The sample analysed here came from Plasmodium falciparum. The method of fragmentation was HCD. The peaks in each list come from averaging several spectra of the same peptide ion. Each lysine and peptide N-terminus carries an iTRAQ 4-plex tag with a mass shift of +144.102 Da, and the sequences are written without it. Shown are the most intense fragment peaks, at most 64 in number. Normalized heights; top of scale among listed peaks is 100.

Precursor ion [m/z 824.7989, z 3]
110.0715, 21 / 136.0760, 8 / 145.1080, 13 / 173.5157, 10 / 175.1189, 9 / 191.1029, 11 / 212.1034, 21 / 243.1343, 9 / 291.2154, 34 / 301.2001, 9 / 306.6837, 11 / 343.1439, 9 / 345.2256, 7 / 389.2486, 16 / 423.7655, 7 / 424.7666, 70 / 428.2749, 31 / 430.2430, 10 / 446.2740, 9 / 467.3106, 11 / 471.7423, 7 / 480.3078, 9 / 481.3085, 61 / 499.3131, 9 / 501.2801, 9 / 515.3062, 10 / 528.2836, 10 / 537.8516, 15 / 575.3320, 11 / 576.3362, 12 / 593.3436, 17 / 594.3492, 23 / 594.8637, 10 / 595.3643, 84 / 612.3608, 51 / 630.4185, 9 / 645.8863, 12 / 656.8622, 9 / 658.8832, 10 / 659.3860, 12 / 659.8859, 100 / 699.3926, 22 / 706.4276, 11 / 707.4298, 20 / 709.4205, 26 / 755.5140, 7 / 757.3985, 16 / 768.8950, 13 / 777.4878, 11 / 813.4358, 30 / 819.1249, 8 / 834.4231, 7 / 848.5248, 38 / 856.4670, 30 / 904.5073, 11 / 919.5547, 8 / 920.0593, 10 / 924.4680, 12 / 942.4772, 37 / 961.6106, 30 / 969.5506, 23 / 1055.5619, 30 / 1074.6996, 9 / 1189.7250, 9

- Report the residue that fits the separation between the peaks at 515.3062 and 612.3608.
  A gap of 97.0546 fits proline (P), residue mass 97.0528.

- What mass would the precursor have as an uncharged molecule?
  A neutral mass of 2471.375 Da follows from (m/z − 1.00728) × 3.

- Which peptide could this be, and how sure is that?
  KNVFAIIDEVIENSPSHK - firm, 99%

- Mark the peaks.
  110.0715 immonium H; 145.1080 intact tag; 243.1343 internal-IE; 291.2154 y1; 306.6837 y4++; 389.2486 b4++; 424.7666 b5++; 428.2749 y2; 471.7423 y7++; 481.3085 b6++; 515.3062 y3; 528.2836 y8++; 537.8516 b7++; 594.3492 y4-H2O; 595.3643 b8++; 612.3608 y4; 630.4185 b3; 659.8859 b9++; 699.3926 y5; 709.4205 b10++; 777.4878 b4; 813.4358 y6; 819.1249 prec-NH3+++; 848.5248 b5; 924.4680 y7-H2O; 942.4772 y7; 961.6106 b6; 1055.5619 y8; 1074.6996 b7; 1189.7250 b8

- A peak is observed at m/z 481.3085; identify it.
  The identity of the m/z 481.3085 peak is b6++: the first 6 residues (KNVFAI), charge 2+.

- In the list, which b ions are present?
  b3, b4, b5, b6, b7, b8, b9 and b10.

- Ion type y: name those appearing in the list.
  y1, y2, y3, y4, y5, y6, y7 and y8.